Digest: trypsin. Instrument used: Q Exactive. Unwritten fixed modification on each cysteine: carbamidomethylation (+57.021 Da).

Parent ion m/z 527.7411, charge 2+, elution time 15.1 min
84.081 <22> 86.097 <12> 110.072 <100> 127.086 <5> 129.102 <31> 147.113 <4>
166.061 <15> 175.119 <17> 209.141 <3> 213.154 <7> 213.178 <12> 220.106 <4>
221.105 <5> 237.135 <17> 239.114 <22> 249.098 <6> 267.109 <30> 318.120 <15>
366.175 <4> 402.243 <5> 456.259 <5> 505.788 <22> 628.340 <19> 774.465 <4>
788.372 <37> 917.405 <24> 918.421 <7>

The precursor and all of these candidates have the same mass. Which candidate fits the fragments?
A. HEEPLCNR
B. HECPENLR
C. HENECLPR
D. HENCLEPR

HECPENLR, choice B. How many b and y ions does each candidate match? 4 for A, 6 for B, 4 for C and 4 for D.

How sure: 99%
Explained peaks: immonium L/I (86.10), immonium H (110.07), y1 (175.12), a2 (239.11), b2-18 (249.10), b2 (267.11), b5-18^2+ (318.12), y3 (402.24), y5 (628.34), y6 (788.37), y7 (917.41)